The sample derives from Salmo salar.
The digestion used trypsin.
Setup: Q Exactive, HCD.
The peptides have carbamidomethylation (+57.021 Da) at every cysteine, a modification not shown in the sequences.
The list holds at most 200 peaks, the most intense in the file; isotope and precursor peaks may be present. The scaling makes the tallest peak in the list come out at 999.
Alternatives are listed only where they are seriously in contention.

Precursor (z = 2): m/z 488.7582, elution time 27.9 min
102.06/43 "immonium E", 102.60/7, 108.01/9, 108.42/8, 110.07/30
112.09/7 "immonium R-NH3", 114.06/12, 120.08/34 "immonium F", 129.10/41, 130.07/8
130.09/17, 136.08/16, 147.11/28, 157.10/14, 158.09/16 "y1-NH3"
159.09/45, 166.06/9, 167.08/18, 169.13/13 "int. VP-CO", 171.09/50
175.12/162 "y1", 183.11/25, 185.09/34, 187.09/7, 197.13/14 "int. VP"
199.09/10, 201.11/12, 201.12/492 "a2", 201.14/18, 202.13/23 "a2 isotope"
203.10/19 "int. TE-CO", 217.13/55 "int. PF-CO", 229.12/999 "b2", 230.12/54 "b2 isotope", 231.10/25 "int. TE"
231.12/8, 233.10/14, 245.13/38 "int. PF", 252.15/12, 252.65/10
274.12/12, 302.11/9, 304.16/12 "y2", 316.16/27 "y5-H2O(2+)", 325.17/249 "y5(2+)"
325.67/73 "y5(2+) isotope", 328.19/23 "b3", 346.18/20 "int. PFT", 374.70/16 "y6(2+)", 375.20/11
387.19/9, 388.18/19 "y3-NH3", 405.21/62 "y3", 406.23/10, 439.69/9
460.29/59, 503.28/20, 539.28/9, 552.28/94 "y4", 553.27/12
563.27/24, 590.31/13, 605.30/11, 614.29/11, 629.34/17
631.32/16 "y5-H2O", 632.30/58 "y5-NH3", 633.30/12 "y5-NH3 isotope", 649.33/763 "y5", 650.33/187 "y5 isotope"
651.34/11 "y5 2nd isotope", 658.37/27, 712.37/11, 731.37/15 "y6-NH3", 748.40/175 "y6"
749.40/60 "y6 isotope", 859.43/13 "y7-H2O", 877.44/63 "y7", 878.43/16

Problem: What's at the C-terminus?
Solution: R, that is, arginine.

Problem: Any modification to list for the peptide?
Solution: No modification to report.

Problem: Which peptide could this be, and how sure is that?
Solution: VEVPFTER
Confidence: confident, 99%
Lower-ranked matches: n/a

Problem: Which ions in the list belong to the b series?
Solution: b2 and b3.

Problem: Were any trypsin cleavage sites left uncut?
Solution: Zero.